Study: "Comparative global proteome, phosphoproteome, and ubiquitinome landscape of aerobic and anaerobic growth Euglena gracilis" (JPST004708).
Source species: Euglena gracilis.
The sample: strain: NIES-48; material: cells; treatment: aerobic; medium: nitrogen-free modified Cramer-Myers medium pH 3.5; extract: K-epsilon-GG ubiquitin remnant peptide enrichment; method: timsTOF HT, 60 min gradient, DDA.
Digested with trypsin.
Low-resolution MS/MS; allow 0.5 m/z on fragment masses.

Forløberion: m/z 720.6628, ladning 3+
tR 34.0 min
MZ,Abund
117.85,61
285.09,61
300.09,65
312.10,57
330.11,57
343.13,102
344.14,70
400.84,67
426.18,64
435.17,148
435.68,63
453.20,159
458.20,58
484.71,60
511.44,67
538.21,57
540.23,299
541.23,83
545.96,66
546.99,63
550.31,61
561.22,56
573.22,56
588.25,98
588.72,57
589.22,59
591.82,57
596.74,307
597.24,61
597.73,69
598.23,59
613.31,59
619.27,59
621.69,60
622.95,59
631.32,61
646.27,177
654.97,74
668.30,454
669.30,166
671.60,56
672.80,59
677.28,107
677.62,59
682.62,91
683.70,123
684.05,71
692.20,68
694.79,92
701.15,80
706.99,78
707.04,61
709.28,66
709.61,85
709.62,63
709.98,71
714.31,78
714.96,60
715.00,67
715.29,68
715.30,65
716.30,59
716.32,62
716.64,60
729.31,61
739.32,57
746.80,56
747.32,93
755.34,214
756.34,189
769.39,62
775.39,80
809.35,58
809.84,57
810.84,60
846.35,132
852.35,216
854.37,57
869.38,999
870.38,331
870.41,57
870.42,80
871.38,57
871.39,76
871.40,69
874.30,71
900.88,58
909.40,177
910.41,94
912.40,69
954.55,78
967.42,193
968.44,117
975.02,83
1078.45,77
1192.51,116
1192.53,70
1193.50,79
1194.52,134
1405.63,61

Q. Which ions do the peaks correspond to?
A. y3 +FMR (453.20), y4 +S (540.23), y5 +Q (668.30), y6 +S (755.34), y7 +N (869.38), y8 +V (968.44), y8^2+ (484.71), y15^2+ (909.40), y16^2+ +D (967.42), y17^3+ +L (682.62), b4 (343.13), b10 (1078.45), b11 +N (1192.51), b11^2+ (596.74), b12^2+ +V (646.27), b13 +N (1405.63), b14^2+ +S (747.32), b15^2+ +Q (810.84), b16^2+ +S (854.37), y7-NH3 (852.35), y10-NH3 (1194.52), b6-H2O (573.22), y3-H2O or y7^2+ (435.17), b11-NH3^2+ or b11-H2O^2+ (588.25), b13-NH3^2+ or b13-H2O^2+ (694.79), y4 iso1 (541.23), y5 iso1 (669.30), y7 iso1 (870.38)

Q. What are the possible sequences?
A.
* GGLDFTKDDENVNSQSFMR (prob. 99%)

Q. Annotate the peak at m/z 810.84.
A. m/z 810.84: b15^2+, the first 15 residues (GGLDFTKDDENVNSQ), charge 2+.

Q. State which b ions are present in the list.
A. b4, b10, b11, b12, b13, b14, b15 and b16.